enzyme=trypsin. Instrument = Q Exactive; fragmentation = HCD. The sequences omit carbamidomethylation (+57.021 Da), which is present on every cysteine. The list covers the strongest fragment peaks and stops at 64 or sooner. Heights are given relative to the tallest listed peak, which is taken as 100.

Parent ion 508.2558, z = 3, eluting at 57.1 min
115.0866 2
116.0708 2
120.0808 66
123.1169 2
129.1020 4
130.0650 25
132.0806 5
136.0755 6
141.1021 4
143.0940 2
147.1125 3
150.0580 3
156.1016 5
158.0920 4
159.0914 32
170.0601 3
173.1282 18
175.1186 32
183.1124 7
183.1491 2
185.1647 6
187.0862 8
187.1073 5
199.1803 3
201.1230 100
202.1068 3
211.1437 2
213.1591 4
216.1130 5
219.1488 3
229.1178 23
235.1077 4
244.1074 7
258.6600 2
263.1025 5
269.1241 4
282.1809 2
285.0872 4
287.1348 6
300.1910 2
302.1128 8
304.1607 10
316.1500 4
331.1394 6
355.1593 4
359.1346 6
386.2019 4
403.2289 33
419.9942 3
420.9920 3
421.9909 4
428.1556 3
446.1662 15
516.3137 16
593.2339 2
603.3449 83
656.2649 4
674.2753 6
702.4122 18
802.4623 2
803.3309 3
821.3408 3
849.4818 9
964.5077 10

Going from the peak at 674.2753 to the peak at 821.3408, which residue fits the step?
Measured gap 147.0655 versus residue mass 147.0684: a match to phenylalanine (F).

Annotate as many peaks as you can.
immonium F at 120.0808 | y1-NH3 at 158.0920 | immonium W at 159.0914 | y1 at 175.1186 | LV-CO internal at 185.1647 | VS internal at 187.1073 | a2 at 201.1230 | LV internal at 213.1591 | GW-CO internal at 216.1130 | b2 at 229.1178 | DF-CO internal at 235.1077 | GW internal at 244.1074 | y4++ at 258.6600 | DF internal at 263.1025 | VSL-H2O internal at 282.1809 | y2-NH3 at 287.1348 | VSL internal at 300.1910 | WD internal at 302.1128 | y2 at 304.1607 | b3 at 316.1500 | SGW internal at 331.1394 | b4-H2O at 355.1593 | GWD internal at 359.1346 | y3-NH3 at 386.2019 | y3 at 403.2289 | SGWD internal at 446.1662 | y4 at 516.3137 | y5 at 603.3449 | b6-H2O at 656.2649 | b6 at 674.2753 | y6 at 702.4122 | b7-H2O at 803.3309 | b7 at 821.3408 | y7 at 849.4818 | y8 at 964.5077

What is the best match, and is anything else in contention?
DLSGWDFVSLVER 99%

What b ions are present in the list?
b2, b3, b6 and b7.

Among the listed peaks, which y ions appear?
y1, y2, y3, y4, y5, y6, y7 and y8.

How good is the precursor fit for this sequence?
The calculated value is m/z 508.2561, and the resulting error is -0.5 ppm.